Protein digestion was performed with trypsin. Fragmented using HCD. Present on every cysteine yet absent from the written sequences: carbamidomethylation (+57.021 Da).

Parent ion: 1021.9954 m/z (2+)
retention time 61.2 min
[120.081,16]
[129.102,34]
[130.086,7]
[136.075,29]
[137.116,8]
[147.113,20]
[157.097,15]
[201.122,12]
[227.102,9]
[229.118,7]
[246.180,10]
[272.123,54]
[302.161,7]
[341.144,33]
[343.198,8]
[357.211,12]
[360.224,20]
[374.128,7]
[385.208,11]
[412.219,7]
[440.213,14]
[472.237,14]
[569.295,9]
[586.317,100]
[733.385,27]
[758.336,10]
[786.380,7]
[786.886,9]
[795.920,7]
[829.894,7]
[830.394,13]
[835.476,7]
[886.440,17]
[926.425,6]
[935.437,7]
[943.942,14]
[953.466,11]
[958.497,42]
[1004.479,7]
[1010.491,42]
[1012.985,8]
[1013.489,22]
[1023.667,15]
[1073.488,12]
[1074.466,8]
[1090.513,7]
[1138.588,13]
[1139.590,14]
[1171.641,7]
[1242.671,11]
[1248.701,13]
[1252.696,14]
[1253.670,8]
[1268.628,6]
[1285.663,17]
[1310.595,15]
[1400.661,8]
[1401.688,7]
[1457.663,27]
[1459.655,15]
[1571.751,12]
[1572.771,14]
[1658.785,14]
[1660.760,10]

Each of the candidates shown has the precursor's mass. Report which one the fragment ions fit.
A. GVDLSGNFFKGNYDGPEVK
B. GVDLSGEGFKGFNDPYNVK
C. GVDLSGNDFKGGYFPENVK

C - GVDLSGNDFKGGYFPENVK.

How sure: 0.99
Ions assigned:
586.32,y5
272.12,b3
1010.49,y9
129.10,a2
341.14,int(PEN)
136.08,Imm-Y
1457.66,b14
733.39,y6
1013.49,precursor-17^2
360.22,y3
147.11,y1
1285.66,y11
886.44,y16^2
120.08,Imm-F
1310.60,b13
157.10,b2
440.21,int(PENV)
1139.59,y10 13C
1658.79,y15
943.94,y17^2
472.24,b5
1138.59,y10
830.39,y15^2 13C
1571.75,y14
357.21,a4
1073.49,b11-17
201.12,int(LS)
385.21,b4
953.47,y8
246.18,y2
758.34,b8
227.10,int(PE)
569.30,y5-17
786.89,y14^2 13C
1400.66,y12
343.20,y3-17
1012.99,precursor-18^2
374.13,int(SGND)
829.89,y15^2
1090.51,b11
130.09,y1-17
935.44,y17-17^2
786.38,y14^2
229.12,int(DL)
1268.63,y11-17